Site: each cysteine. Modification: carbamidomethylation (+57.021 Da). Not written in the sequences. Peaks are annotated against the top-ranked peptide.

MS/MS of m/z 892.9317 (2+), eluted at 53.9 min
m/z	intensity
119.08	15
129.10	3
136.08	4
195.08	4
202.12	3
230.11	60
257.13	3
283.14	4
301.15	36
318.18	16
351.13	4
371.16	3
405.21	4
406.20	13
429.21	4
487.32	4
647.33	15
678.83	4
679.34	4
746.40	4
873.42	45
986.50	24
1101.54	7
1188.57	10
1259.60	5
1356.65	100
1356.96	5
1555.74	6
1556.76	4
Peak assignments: y5 at 647.33 | y7 at 873.42 | y8 at 986.50 | y9 at 1101.54 | y10 at 1188.57 | y11 at 1259.60 | y12 at 1356.65 | y12(2+) at 678.83 | y14 at 1555.74 | b2 at 230.11 | b3 at 301.15 | b4 at 429.21 | b3-H2O at 283.14 | a2 at 202.12 | internal-PASD at 371.16
Proposed peptide: TQAQPASDLPEGTQWR [confident, 99%]
Elemental formula: C76H117N23O27; Precursor mass error: -0.0 ppm; Cleavages seen: 9 of 15; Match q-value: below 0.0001; Measured neutral mass: 1783.849 Da

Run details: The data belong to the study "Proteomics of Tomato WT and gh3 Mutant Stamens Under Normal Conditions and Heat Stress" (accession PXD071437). This one is from Solanum lycopersicum. Recorded for this sample: strain: Micro-Tom; material: stamens from 10 mm floral buds. The protease here was trypsin. The instrument in this experiment was Q Exactive.